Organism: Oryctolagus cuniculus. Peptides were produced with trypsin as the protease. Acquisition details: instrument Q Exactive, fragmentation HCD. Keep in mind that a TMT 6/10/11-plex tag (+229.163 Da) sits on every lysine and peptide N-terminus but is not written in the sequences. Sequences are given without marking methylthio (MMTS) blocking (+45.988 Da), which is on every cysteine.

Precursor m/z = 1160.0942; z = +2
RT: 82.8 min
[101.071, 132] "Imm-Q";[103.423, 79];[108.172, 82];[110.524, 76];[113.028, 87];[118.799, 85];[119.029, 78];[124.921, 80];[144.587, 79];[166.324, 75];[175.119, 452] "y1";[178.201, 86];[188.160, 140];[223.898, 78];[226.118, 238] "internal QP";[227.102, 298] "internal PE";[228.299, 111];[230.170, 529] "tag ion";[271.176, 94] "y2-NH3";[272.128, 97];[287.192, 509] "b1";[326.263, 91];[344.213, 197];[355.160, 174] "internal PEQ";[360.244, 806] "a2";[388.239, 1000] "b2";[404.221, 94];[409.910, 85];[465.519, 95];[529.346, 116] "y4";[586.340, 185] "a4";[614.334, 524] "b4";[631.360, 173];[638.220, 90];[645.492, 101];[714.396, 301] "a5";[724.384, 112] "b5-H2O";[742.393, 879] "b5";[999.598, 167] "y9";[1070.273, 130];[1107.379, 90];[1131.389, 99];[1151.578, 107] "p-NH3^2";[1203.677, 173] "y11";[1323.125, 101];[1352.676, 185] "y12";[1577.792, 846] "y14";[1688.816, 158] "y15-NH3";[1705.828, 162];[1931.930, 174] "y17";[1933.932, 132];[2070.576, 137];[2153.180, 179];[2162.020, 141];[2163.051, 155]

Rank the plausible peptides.
GTPEQPQCGFSNAVVQILR (0.99)

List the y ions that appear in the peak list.
y1, y4, y9, y11, y12, y14 and y17.

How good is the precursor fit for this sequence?
+1.0 ppm, based on a calculated m/z of 1160.0930.

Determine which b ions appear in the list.
b1, b2, b4 and b5.

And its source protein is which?
Glutaredoxin-related protein 5, mitochondrial (GLRX5, G1T3R1), residues 60 to 78 (other genes whose proteins hold it: 1).